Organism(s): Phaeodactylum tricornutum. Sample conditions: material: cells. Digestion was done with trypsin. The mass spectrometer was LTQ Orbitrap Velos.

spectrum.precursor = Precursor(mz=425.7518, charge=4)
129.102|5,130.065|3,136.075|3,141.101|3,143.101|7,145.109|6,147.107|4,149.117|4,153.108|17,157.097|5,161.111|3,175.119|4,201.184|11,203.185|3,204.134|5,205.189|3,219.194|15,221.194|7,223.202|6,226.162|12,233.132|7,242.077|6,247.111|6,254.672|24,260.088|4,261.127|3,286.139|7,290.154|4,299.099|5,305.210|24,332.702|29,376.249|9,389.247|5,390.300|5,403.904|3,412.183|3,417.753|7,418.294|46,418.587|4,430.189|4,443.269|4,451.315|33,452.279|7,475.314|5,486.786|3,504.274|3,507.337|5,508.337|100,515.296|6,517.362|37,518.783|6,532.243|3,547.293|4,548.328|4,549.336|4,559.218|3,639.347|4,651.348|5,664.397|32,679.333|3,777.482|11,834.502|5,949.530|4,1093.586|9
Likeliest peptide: (+304.21)-IVM(+15.99)LGDSGVGK(+304.21) (confidence 99%)
Mass error: -1.1 ppm
Bond coverage: 9 of 10
Source protein: Uncharacterized protein (PTTT1_LOCUS43158, A0A8J9X5V5)
Species: Phaeodactylum tricornutum
Neutral mass: 1698.978 Da
Matched peaks: [(129.10, "int. GV-CO"), (157.10, "int. GV"), (226.16, "y1²⁺"), (233.13, "int. M(+15.99)L-CO"), (242.08, "int. GDS-H2O"), (247.11, "int. VM(+15.99)"), (254.67, "y2²⁺"), (260.09, "int. GDS"), (261.13, "int. M(+15.99)L"), (286.14, "int. LGD"), (305.21, "cleaved tag"), (390.30, "a1"), (418.29, "b1"), (451.32, "y1"), (508.34, "y2"), (517.36, "b2"), (664.40, "b3"), (777.48, "b4"), (834.50, "b5"), (949.53, "b6"), (1093.59, "b8")]